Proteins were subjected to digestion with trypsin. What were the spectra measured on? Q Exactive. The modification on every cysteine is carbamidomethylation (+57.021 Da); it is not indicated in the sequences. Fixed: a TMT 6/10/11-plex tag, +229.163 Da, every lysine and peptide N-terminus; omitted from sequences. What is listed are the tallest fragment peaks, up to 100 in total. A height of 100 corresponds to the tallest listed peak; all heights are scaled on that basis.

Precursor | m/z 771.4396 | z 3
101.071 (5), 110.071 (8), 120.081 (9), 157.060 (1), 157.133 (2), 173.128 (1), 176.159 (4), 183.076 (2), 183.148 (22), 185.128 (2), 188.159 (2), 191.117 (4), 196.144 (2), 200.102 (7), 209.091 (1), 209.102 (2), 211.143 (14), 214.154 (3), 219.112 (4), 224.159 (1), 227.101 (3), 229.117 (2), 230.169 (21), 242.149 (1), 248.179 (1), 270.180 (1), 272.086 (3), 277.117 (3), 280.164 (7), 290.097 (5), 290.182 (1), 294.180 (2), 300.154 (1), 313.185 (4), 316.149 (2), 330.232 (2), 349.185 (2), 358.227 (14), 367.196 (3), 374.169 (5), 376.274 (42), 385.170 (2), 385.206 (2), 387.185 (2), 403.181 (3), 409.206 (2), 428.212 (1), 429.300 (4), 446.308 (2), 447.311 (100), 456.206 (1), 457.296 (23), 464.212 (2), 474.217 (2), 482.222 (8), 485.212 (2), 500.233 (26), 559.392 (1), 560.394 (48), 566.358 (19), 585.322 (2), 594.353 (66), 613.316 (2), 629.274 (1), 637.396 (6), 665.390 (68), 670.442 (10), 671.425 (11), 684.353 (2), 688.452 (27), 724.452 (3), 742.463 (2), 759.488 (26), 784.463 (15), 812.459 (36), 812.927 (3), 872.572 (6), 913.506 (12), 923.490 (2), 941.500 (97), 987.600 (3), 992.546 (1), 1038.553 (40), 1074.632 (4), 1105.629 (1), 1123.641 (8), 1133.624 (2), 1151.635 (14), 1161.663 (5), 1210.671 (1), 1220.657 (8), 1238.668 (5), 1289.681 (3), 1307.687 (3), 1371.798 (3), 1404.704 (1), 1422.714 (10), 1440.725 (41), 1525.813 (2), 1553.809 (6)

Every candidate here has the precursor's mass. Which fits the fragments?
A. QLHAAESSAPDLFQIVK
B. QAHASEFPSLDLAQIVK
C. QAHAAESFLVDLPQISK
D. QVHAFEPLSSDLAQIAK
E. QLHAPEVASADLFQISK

Candidate D: QVHAFEPLSSDLAQIAK. How many b and y ions does each candidate match? 2 for A, 3 for B, 2 for C, 23 for D and 2 for E.

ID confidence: 0.99
Matched peaks: 101.071: imm. Q, 110.071: imm. H, 120.081: imm. F, 157.133: internal-LA-CO, 183.148: internal-PL-CO, 185.128: internal-LA, 191.117: internal-AF-CO, 200.102: internal-AQ, 209.091: internal-EP-H2O, 209.102: internal-HA, 211.143: internal-PL, 214.154: internal-QI-CO, 219.112: internal-AF, 224.159: y2++, 227.101: internal-EP, 229.117: internal-DL, 230.169: tag ion, 242.149: internal-QI, 272.086: internal-SSD-H2O, 277.117: internal-FE, 290.097: internal-SSD, 300.154: internal-DLA, 313.185: internal-LAQ, 316.149: internal-SDL, 330.232: a1, 358.227: b1, 374.169: internal-FEP, 376.274: y1, 385.206: internal-PLSS, 387.185: internal-SDLA, 403.181: internal-LSSD, 428.212: internal-DLAQ, 429.300: a2, 447.311: y2, 457.296: b2, 485.212: internal-HAFE, 500.233: internal-PLSSD, 560.394: y3, 566.358: a3, 594.353: b3, 613.316: internal-PLSSDL, 637.396: a4, 665.390: b4, 670.442: y4-H2O, 671.425: y4-NH3, 688.452: y4, 742.463: y5-NH3, 759.488: y5, 784.463: a5, 812.459: b5, 812.927: b13++, 872.572: y6, 913.506: a6, 923.490: b6-H2O, 941.500: b6, 987.600: y7, 1038.553: b7, 1074.632: y8, 1123.641: a8, 1133.624: b8-H2O, 1151.635: b8, 1161.663: y9, 1210.671: a9, 1220.657: b9-H2O, 1238.668: b9, 1307.687: b10-H2O, 1371.798: y11, 1422.714: b11-H2O, 1440.725: b11, 1525.813: a12, 1553.809: b12